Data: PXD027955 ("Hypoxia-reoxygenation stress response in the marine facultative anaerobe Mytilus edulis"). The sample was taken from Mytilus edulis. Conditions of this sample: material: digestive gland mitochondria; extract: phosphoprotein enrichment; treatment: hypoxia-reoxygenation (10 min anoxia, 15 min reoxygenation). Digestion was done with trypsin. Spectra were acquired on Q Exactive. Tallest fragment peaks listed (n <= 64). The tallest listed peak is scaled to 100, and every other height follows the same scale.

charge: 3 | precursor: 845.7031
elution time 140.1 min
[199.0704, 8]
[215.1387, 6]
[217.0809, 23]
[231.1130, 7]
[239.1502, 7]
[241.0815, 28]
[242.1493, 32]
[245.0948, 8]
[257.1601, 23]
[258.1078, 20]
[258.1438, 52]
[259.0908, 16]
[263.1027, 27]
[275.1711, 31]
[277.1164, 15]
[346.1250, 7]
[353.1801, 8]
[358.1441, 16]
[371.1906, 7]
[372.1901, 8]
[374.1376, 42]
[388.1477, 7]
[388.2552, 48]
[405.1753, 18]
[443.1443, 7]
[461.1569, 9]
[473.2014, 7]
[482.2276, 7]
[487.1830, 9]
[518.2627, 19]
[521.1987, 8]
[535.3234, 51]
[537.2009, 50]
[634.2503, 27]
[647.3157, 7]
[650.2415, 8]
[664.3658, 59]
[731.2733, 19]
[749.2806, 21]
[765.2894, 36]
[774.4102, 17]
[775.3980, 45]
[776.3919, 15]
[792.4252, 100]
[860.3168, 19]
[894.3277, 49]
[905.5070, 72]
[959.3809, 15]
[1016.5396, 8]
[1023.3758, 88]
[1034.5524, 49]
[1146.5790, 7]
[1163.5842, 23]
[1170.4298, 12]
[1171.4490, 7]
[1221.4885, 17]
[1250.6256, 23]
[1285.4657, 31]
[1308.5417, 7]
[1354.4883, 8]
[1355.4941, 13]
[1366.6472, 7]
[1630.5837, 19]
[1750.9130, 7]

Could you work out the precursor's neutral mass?
A neutral mass of 2534.087 Da follows from (m/z − 1.00728) × 3.

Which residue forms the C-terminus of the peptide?
K = lysine.

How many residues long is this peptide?
A total of 20 residues.

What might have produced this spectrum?
YPM[Oxidation]EPMEEFDSEEIQEFLQK
Confidence: 90%

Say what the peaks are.
internal SE-H2O (199.0704) | internal SE (217.0809) | internal EE-H2O (241.0815) | internal IQ (242.1493) | internal PM[Oxidation] (245.0948) | y2-H2O (257.1601) | internal QE (258.1078) | y2-NH3 (258.1438) | internal EE (259.0908) | internal FD (263.1027) | y2 (275.1711) | internal EF (277.1164) | internal SEE (346.1250) | internal EIQ-H2O (353.1801) | internal EPM (358.1441) | internal EIQ (371.1906) | internal PM[Oxidation]E (374.1376) | y3 (388.2552) | internal QEF (405.1753) | b4-CH4SO (473.2014) | internal EPME (487.1830) | internal IQEF (518.2627) | y4 (535.3234) | b4 (537.2009) | b5 (634.2503) | y5 (664.3658) | internal PM[Oxidation]EPME (731.2733) | internal PMEEFD (749.2806) | b6 (765.2894) | y6-H2O (774.4102) | y6-NH3 (775.3980) | y6 (792.4252) | b7 (894.3277) | y7 (905.5070) | b8-CH4SO (959.3809) | y8-H2O (1016.5396) | b8 (1023.3758) | y8 (1034.5524) | y9-NH3 (1146.5790) | y9 (1163.5842) | b9 (1170.4298) | y10 (1250.6256) | b10 (1285.4657) | b11-H2O (1354.4883) | b11-H2O M+1 (1355.4941) | b13 (1630.5837)

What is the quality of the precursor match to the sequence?
Using the theoretical m/z of 845.7029, one obtains an error of +0.2 ppm.

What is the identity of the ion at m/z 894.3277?
You are looking at b7 at m/z 894.3277, which corresponds to the first 7 residues (YPMEPME), charge 1+.

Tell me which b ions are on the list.
b4, b5, b6, b7, b8, b9, b10 and b13.